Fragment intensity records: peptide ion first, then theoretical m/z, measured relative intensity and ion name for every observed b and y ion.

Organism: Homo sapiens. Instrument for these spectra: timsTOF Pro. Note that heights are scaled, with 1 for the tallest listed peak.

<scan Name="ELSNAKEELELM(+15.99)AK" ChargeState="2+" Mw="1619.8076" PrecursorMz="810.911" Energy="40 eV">
<mz>243.134 330.166 478.269 607.312 643.341 720.396 772.384 901.426 1014.510 1143.553</mz>
<intensity>0.48 0.24 1.00 0.53 0.17 1.00 0.40 0.40 0.45 0.21</intensity>
<ann>"b2" "b3" "y4" "y5" "b6" "y6" "b7" "b8" "b9" "b10"</ann>
</scan>

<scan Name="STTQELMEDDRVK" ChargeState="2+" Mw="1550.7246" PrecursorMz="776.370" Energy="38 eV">
<mz>402.282 418.193 517.309 547.236 632.336 660.320 761.379 791.360 892.419 1005.503 1134.546 1262.604 1306.558 1405.626</mz>
<intensity>1.00 0.58 0.24 0.46 0.63 0.40 0.72 0.32 0.41 0.39 0.66 0.24 0.09 0.09</intensity>
<ann>"y3" "b4" "y4" "b5" "y5" "b6" "y6" "b7" "y7" "y8" "y9" "y10" "b11" "b12"</ann>
</scan>

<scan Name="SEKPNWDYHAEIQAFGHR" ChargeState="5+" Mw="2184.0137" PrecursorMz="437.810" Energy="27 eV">
<mz>312.178 369.199 371.680 429.193 442.230 516.268 583.297 587.305 679.294 715.363 742.352 937.429 957.490 1020.442</mz>
<intensity>0.29 1.00 0.65 0.09 0.43 0.56 0.28 0.45 0.27 0.34 0.34 0.08 0.10 0.09</intensity>
<ann>"y2" "y3" "b6++" "b7++" "b4" "y4" "y10++" "y5" "b11++" "y6" "b6" "b16++" "y8" "b8"</ann>
</scan>

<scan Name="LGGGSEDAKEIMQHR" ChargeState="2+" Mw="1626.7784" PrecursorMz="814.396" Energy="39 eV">
<mz>312.178 440.236 501.230 571.277 616.257 684.361 687.294 813.404 815.389 1057.516 1127.563</mz>
<intensity>0.61 0.26 0.10 0.11 0.25 1.00 0.09 0.09 0.81 0.21 0.35</intensity>
<ann>"y2" "y3" "b6" "y4" "b7" "y5" "b8" "y6" "b9" "b11" "y9"</ann>
</scan>

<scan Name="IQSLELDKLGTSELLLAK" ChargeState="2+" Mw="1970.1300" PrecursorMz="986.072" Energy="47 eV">
<mz>218.150 329.182 331.234 442.266 444.318 557.402 571.309 684.393 686.445 799.420 927.515 931.546 1040.599 1044.630 1097.620 1172.725 1285.700</mz>
<intensity>0.48 0.95 0.28 0.30 0.55 0.69 0.66 0.45 0.30 0.26 1.00 0.50 0.24 0.24 0.71 0.55 0.24</intensity>
<ann>"y2" "b3" "y3" "b4" "y4" "y5" "b5" "b6" "y6" "b7" "b8" "y9" "b9" "y10" "b10" "y11" "b12"</ann>
</scan>

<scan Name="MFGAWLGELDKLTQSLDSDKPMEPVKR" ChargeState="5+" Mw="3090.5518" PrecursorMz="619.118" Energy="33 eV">
<mz>279.116 336.138 402.282 407.175 428.739 492.787 499.335 550.300 593.254 593.816 624.808 628.378 651.330 706.338 707.872 751.388 759.418 763.360 815.417 856.471 865.941 922.483 953.474 984.566 986.530 1044.044 1099.593 1118.551 1120.513 1186.625 1193.618 1248.608</mz>
<intensity>0.26 0.49 0.41 0.19 0.15 0.29 1.00 0.56 0.16 0.34 0.51 0.07 0.31 0.24 0.32 0.66 0.34 0.25 0.29 0.79 0.40 0.38 0.16 0.23 0.24 0.16 0.11 0.22 0.07 0.13 0.47 0.07</intensity>
<ann>"b2" "b3" "y3" "b4" "y7++" "y8++" "y4" "y9++" "b5" "y10++" "b11++" "y5" "y11++" "b6" "y12++" "y13++" "y6" "b7" "y14++" "y7" "y15++" "y16++" "b17++" "y8" "y17++" "y18++" "y9" "b20++" "b10" "y10" "y21++" "b11"</ann>
</scan>